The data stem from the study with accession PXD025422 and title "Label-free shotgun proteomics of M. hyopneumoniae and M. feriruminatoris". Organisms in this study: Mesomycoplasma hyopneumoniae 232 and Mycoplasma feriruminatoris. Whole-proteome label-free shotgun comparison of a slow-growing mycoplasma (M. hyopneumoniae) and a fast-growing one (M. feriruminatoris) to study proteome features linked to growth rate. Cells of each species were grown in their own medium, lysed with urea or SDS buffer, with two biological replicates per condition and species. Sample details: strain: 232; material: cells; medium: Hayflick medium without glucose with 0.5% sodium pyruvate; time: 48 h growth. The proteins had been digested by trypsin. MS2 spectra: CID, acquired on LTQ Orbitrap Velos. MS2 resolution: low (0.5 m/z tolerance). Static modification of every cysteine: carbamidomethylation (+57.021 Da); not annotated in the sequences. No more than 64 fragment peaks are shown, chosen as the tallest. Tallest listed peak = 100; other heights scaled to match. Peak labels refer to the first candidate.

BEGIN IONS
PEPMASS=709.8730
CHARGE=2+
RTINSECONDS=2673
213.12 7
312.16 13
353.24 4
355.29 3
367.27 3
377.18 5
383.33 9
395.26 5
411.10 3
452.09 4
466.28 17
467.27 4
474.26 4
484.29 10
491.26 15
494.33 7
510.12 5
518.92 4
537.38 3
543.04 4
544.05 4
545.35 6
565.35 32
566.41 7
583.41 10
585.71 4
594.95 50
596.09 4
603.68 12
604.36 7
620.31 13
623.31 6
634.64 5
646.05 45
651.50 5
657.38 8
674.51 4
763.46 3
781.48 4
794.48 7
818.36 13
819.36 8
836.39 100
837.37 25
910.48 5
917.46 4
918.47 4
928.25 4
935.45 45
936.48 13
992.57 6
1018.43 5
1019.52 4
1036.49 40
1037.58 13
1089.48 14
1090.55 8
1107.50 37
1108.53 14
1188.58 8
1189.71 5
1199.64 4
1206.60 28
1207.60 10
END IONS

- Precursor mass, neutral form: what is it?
  Neutral mass: 1417.731 Da; formula: (m/z − 1.00728) × 2.

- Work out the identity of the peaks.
  377.18 y3 +TEK
491.26 y4 +N
620.31 y5 +E
836.39 y7 +ES
935.45 y8 +V
1036.49 y9 +T
518.92 y9++
1107.50 y10 +A
1206.60 y11 +V
603.68 y11++
213.12 b2 +VL
312.16 b3 +V
383.33 b4 +A
484.29 b5 +T
583.41 b6 +V
474.26 y4-NH3
818.36 y7-H2O
917.46 y8-H2O
918.47 y8-NH3
1018.43 y9-H2O
1089.48 y10-H2O
1188.58 y11-H2O
594.95 y11-H2O++
466.28 b5-H2O
565.35 b6-H2O
781.48 b8-H2O
910.48 b9-H2O
355.29 a4
566.41 b6-H2O isotope
837.37 y7 isotope
936.48 y8 isotope
1037.58 y9 isotope
1108.53 y10 isotope
1189.71 y11-H2O isotope
1207.60 y11 isotope

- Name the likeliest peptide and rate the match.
  VLVATVESENTEK
Chance of being right: 99%
Competing matches: none